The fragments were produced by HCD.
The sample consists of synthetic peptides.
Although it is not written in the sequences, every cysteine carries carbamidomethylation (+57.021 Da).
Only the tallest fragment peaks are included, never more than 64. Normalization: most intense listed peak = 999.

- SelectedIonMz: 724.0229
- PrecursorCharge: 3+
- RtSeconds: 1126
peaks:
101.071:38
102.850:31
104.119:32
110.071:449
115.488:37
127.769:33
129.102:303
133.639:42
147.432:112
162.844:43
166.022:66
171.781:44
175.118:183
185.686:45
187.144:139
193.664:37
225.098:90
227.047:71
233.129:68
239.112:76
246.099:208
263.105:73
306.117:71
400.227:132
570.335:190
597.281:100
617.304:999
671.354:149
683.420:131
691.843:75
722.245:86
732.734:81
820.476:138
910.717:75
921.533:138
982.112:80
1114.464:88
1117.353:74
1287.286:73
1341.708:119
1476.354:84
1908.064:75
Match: GCHSASKTPEGHTHLGLPGAR
Chance of being right: 0.90
Modified residues: only the fixed ones
Precursor mass error: -1.3 ppm
Share of listed intensity explained: 31%
Measured neutral mass: 2169.047 Da
Fragment ions: y1 175.118, y4 400.227, y6 570.335, y7 683.420, y8 820.476, y9 921.533, y13 1341.708, y13²⁺ 671.354, imm(H) 110.071